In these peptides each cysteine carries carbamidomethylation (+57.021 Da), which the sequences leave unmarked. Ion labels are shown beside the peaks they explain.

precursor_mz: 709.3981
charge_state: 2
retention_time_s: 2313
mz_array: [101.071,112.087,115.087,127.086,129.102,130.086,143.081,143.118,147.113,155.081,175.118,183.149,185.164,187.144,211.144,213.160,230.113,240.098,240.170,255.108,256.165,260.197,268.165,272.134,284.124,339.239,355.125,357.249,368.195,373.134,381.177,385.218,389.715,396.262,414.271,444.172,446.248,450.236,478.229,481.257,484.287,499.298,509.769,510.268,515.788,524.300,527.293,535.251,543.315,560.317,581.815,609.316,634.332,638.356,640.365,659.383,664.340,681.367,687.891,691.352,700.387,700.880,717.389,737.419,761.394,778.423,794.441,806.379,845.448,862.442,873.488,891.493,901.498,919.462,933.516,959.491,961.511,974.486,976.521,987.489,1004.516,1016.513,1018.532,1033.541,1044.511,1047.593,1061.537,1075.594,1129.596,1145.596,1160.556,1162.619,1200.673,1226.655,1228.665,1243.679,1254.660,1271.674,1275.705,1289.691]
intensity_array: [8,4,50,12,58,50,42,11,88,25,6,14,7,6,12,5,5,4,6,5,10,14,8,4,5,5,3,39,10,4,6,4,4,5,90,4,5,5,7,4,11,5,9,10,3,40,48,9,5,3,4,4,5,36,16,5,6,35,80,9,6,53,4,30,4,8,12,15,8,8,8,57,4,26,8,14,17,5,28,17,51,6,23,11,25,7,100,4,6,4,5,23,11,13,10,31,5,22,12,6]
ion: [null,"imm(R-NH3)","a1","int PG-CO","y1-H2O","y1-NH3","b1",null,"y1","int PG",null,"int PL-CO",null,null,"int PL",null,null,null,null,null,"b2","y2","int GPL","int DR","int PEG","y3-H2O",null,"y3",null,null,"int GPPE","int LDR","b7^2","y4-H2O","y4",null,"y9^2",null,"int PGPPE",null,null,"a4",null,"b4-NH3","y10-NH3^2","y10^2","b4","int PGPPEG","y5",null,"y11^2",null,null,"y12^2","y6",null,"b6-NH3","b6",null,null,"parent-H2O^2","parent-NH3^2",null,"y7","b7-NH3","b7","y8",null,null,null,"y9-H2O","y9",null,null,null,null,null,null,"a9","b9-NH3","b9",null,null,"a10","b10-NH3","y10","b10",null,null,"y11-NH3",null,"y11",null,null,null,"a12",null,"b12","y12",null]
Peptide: (carb)-VLDRPGPPEGPLK
P(correct): 99%
Precursor mass error: +6.4 ppm
Explained intensity: 75%
Bonds covered: 12 of 12
Source protein: Titin (TTN, Q8WZ42)
Protein positions: 25725-25737
Protein's organism: Homo sapiens

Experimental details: The sample originates from Homo sapiens. Recorded for this sample: clinical group: histologically normal; time: adult; material: heart; extract: basic reversed-phase peptide fractionation; method: basic reversed-phase fractionation, LTQ Orbitrap Velos; fraction: 03. Proteins were proteolysed with trypsin. Fragmentation used: HCD.